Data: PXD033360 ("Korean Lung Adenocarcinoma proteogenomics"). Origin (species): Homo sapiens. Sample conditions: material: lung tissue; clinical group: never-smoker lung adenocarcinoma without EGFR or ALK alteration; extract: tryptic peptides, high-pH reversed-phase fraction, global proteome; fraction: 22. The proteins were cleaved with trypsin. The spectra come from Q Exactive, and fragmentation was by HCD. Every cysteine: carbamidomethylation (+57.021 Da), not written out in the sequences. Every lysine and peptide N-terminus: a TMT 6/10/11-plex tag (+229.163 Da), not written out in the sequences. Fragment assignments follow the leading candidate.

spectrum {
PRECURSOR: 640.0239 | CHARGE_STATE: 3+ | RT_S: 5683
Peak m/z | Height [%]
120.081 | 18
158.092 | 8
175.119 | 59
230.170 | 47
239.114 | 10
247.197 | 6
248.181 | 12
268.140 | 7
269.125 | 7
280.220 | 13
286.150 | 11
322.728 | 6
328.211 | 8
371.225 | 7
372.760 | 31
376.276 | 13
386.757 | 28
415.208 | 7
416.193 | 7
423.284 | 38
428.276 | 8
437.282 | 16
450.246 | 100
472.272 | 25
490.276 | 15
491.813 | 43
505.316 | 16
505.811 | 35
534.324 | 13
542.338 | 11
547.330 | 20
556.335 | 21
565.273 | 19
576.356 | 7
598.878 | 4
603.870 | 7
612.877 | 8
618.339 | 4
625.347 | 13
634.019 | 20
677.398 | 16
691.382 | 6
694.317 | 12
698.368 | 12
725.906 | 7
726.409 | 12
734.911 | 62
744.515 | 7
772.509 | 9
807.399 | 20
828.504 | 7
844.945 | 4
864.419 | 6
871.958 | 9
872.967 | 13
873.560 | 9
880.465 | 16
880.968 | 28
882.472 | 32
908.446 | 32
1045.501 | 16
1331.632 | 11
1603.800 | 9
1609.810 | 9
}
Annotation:
175.12: y1
450.25: y3
565.27: y4
694.32: y5
807.40: y6
908.45: y7
1045.50: y8
1331.63: y11
322.73: b2²⁺
772.51: b3
386.76: b3²⁺
873.56: b4
437.28: b4²⁺
505.81: b5²⁺
556.34: b6²⁺
612.88: b7²⁺
677.40: b8²⁺
734.91: b9²⁺
158.09: y1-NH3
286.15: y2-NH3
428.28: b4-H2O²⁺
547.33: b6-H2O²⁺
603.87: b7-H2O²⁺
725.91: b9-H2O²⁺
744.52: a3
634.02: precursor-H2O³⁺
239.11: int. TH
120.08: imm F
230.17: whole tag
Assignment: KGQTHTLEDFQR
Conf.: 0.99
Calculated monoisotopic mass: 1917.0474 Da
Error: +1.3 ppm
Intensity explained: 58%
Bonds covered: 10 of 11
Source protein: 3-hydroxyacyl-CoA dehydrogenase type-2 (HSD17B10, Q99714)
Protein positions: 105-116
Organism: Homo sapiens
Observed mass: 1917.050 Da
Residues whose order the peaks leave open: F10-Q11